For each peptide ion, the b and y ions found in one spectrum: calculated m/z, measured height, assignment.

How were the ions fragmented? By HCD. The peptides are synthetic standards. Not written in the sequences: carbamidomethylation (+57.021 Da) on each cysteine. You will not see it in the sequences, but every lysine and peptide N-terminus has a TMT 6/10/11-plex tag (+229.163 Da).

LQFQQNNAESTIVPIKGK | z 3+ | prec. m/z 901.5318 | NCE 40
343.254 46 b1
376.276 100 y1
433.297 21 y2
471.313 46 b2
500.850 23 y5++
550.384 4 y6++
618.381 32 b3
746.440 37 b4
790.555 14 y3
874.498 19 b5
903.639 5 y4
988.541 12 b6
1000.692 43 y5
1099.760 8 y6
1102.584 9 b7
1173.621 4 b8
1302.664 5 b9

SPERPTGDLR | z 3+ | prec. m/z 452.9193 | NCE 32
175.119 6 y1
288.203 64 y2
317.202 5 b1
329.680 2 y6++
350.203 10 b4++
407.730 2 y7++
460.251 2 y4
477.764 1 b7++
520.778 2 y9++
535.277 100 b8++
543.298 5 b3
561.299 2 y5
591.819 3 b9++
658.352 9 y6

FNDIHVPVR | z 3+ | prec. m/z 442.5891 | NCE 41
175.119 36 y1
274.187 3 y2
304.187 4 y5++
371.240 48 y3
377.239 11 b1
428.729 1 b5++
470.309 21 y4
491.282 16 b2
606.308 100 b3
719.393 12 b4

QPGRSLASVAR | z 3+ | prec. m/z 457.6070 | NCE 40
175.119 100 y1
246.156 8 y2
334.706 17 b4++
345.224 7 y3
358.229 68 b1
378.222 4 b5++
430.259 2 y8++
432.257 26 y4
434.764 6 b6++
455.282 2 b2
458.770 1 y9++
470.282 13 b7++
503.294 37 y5
507.296 31 y10++
512.303 12 b3
513.798 39 b8++
563.333 12 b9++
598.851 8 b10++
616.378 11 y6
703.410 16 y7
939.557 1 b7
1013.585 2 y10
1026.589 2 b8

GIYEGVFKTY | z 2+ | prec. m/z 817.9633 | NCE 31
287.192 40 b1
400.276 67 b2
563.339 39 b3
640.387 33 y3
676.903 100 b8++
692.382 69 b4
727.426 71 b9++
749.403 33 b5
787.455 61 y4
848.472 48 b6
886.524 11 y5
943.545 60 y6
995.540 24 b7
1072.588 27 y7
1235.651 50 y8
1348.735 9 y9